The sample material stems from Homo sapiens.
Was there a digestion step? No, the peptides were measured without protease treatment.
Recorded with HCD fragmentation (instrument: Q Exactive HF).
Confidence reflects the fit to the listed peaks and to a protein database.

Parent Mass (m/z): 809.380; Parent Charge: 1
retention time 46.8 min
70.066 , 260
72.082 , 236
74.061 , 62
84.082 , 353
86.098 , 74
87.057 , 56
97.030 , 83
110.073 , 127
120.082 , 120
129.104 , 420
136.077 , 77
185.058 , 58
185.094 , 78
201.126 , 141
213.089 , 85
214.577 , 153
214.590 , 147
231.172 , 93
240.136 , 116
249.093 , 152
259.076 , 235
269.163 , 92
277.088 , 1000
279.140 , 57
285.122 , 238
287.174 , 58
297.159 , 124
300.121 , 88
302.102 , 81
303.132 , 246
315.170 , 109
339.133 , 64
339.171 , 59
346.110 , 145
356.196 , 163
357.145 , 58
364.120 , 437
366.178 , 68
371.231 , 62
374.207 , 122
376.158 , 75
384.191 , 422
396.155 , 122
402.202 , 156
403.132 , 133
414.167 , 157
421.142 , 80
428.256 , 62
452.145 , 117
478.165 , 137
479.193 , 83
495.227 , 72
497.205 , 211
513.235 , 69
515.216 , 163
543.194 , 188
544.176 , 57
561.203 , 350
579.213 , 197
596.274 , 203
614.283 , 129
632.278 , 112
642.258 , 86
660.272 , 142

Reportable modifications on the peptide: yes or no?
Yes, it bears oxidation on M1.

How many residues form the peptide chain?
Length: 8 residues.

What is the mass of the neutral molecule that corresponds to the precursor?
Taking the proton mass 1.00728 off the m/z and then multiplying by 1 gives 808.373 Da.

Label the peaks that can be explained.
mz,ion
231.172,y2+ +VL
277.088,b2+ +M[+15.9949]E
364.120,b3+ +S
421.142,b4+ +G
478.165,b5+ +G
579.213,b6+ +T
371.231,y4-H2O+
428.256,y5-H2O+
213.089,b2-CH4SO+
300.121,b3-CH4SO+
357.145,b4-CH4SO+
403.132,b4-H2O+
414.167,b5-CH4SO+
515.216,b6-CH4SO+
561.203,b6-H2O+
614.283,b7-CH4SO+
660.272,b7-H2O+
249.093,a2+
303.132,int(SGGT)
315.170,int(GGTV)
72.082,immonium V
74.061,immonium T
86.098,immonium L/I

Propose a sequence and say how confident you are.
M[+15.9949]ESGGTVL (99%)

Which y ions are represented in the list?
y2.